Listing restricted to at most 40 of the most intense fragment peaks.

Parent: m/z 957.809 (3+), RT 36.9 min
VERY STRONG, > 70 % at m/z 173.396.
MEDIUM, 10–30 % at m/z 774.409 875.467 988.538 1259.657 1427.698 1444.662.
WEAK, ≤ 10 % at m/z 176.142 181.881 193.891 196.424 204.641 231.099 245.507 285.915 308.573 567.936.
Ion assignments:
y8	774.41
y9	875.47
y10	988.54
y13	1259.66
b13	1444.66
Top candidate: EDGLFANERDPSLPADGVITGTGVIDGR
Estimated confidence: 60%
Other possibilities: -

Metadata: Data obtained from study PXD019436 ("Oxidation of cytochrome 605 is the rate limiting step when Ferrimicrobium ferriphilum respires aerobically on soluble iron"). Origin (species): Ferrimicrobium acidiphilum DSM 19497. Conditions of this sample: run type: fraction series; strain: DSM 19497; material: cells; fraction: basic reverse phase fraction 08. The peptides come from proteins digested with trypsin. Instrument: Orbitrap Fusion (fragmentation by HCD).